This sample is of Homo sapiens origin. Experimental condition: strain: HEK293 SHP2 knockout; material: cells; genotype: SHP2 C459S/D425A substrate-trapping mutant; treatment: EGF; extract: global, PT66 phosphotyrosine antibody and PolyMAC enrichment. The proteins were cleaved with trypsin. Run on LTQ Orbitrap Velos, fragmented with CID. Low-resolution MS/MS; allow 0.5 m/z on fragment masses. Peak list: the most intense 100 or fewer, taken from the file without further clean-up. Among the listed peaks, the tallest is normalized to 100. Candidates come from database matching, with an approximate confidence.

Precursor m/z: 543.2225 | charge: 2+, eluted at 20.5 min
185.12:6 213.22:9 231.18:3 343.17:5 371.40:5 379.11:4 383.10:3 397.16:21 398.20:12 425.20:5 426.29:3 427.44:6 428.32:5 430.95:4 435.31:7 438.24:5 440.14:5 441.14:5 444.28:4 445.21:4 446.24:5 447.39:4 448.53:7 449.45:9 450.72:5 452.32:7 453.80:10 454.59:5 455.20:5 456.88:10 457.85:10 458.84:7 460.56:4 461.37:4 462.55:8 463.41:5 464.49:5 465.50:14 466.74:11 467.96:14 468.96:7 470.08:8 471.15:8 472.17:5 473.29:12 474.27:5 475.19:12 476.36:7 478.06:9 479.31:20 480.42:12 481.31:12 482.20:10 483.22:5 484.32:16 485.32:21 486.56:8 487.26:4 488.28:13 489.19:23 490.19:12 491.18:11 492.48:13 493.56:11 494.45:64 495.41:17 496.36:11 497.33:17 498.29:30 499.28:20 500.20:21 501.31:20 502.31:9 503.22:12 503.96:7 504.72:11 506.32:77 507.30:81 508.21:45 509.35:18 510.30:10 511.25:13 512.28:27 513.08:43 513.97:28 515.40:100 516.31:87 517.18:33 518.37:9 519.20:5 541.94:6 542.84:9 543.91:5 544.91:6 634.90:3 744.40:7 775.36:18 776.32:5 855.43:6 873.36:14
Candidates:
1. VLEDEEGS(ph)K | 0.90
PTMs: phosphorylation on S8 | Calculated mass: 1084.4326 Da | Error: -1.9 ppm | Share of listed intensity explained: 10% | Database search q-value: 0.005 | Taxon: Homo sapiens | Residues the ladder does not order: V1-L2, E3-E5, E6-K9
Fragment matches: {"494.45": "p-H3PO4++", "500.20": "y4", "775.36": "y7-H3PO4", "873.36": "y7", "213.22": "b2", "185.12": "a2", "776.32": "y7-H3PO4 isotope"}